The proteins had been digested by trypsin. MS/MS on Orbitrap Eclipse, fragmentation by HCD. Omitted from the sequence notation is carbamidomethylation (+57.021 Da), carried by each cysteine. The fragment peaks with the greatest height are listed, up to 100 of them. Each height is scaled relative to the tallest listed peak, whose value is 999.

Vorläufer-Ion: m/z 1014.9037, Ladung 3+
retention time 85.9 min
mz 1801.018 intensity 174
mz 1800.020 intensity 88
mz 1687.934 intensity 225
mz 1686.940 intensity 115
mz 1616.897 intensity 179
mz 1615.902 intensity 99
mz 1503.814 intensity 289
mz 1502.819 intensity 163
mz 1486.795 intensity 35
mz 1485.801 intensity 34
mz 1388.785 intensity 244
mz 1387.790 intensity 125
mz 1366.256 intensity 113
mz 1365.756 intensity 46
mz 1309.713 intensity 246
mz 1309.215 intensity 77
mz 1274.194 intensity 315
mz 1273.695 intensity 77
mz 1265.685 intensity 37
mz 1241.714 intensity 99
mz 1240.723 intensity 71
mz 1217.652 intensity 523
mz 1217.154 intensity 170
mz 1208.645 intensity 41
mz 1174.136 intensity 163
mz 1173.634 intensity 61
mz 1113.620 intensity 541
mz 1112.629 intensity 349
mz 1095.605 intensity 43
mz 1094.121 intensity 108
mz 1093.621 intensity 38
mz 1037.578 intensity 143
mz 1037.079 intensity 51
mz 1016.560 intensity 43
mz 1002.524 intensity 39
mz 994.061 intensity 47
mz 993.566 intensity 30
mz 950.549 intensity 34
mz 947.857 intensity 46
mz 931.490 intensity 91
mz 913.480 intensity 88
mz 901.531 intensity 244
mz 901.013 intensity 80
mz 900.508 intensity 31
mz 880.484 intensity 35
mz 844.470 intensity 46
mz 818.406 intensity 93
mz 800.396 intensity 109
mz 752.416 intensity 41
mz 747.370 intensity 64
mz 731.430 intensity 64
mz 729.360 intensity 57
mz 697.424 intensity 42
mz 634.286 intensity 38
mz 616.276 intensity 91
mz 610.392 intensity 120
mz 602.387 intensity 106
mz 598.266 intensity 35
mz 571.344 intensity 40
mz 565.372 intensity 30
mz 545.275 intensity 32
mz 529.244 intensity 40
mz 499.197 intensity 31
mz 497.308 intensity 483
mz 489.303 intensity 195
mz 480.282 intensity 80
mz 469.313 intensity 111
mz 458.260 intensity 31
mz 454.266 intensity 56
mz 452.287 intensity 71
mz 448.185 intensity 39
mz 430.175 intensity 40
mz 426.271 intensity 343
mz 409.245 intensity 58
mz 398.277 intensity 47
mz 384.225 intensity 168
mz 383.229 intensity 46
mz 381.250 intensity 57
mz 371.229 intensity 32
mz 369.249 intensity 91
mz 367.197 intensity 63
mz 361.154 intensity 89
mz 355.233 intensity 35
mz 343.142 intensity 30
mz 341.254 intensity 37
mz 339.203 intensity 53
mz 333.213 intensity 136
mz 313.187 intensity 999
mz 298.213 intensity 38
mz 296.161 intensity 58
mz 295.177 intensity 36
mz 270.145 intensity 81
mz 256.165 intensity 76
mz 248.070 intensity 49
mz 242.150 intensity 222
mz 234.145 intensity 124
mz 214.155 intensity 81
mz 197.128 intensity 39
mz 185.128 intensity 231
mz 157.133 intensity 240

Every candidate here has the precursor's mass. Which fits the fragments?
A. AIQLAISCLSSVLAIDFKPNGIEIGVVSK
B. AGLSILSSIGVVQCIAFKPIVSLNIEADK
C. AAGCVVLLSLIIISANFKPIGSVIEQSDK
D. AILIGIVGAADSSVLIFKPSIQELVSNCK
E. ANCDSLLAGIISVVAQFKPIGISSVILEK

A, namely AIQLAISCLSSVLAIDFKPNGIEIGVVSK.

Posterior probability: 99%
Fragment ions: 157.133 [a2], 185.128 [b2], 214.155 [internal IQ-28], 234.145 [y2], 242.150 [internal IQ], 248.070 [internal SC], 256.165 [internal GVV], 295.177 [b3-18], 296.161 [b3-17], 298.213 [internal LAI], 313.187 [b3], 333.213 [y3], 343.142 [internal ISC-18], 355.233 [internal IQL], 361.154 [internal ISC], 369.249 [internal IGVV], 371.229 [internal SVLA], 398.277 [a4], 409.245 [b4-17], 426.271 [b4], 448.185 [internal SCLS], 469.313 [a5], 480.282 [b5-17], 489.303 [y5], 497.308 [b5], 602.387 [y6], 610.392 [b6], 697.424 [b7], 731.430 [y7], 900.508 [y17^2], 901.531 [y9], 993.566 [y19^2], 994.061 [y19^2 13C], 1037.079 [y20^2], 1093.621 [y21^2], 1095.605 [y11-17], 1112.629 [y11], 1173.634 [y22^2], 1174.136 [y22^2 13C], 1208.645 [y23-17^2], 1217.154 [y23^2], 1240.723 [y12], 1273.695 [y24^2], 1309.215 [y25^2], 1365.756 [y26^2], 1366.256 [y26^2 13C], 1387.790 [y13], 1485.801 [y14-17], 1486.795 [y14-17 13C], 1502.819 [y14], 1503.814 [y14 13C], 1615.902 [y15], 1616.897 [y15 13C], 1686.940 [y16], 1687.934 [y16 13C], 1800.020 [y17], 1801.018 [y17 13C]